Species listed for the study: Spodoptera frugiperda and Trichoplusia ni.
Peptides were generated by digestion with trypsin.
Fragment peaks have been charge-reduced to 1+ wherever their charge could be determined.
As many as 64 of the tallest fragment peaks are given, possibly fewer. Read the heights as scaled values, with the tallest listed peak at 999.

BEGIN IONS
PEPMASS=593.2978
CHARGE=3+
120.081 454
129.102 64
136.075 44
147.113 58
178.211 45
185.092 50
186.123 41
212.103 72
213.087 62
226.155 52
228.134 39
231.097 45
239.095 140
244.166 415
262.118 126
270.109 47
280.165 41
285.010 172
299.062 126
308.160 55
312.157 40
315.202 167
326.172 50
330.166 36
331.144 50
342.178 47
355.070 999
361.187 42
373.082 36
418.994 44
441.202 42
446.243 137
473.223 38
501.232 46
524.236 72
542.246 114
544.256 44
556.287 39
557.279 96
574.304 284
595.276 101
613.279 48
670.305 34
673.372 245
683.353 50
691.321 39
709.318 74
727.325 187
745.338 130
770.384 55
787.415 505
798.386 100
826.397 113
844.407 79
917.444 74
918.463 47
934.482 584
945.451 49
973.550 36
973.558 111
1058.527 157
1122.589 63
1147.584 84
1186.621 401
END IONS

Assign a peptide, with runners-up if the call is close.
ETIDTAGGVFNVQMAPK, 99%

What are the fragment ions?
y1	147.11
y2	244.17
y3	315.20
y4	446.24
y5	574.30
y6	673.37
y7	787.42
y8	934.48
y11	1147.58
b2	231.10
b8	745.34
b9	844.41
y1-H2O	129.10
y2-H2O	226.16
y5-NH3	557.28
y7-NH3	770.38
b2-H2O	213.09
b3-H2O	326.17
b4-H2O	441.20
b5-H2O	542.25
b6-H2O	613.28
b7-H2O	670.31
b8-H2O	727.33
b9-H2O	826.40
int VQ	228.13
int FN	262.12
int TID-H2O	312.16
int TID	330.17
int QMA	331.14
int NVQ	342.18
int VFN	361.19
imm. F	120.08

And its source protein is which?
Eukaryotic translation initiation factor 2 subunit 1 (LOC113494236, A0A7E5VJ08, Trichoplusia ni), residues 258 to 274.

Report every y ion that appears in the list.
y1, y2, y3, y4, y5, y6, y7, y8 and y11.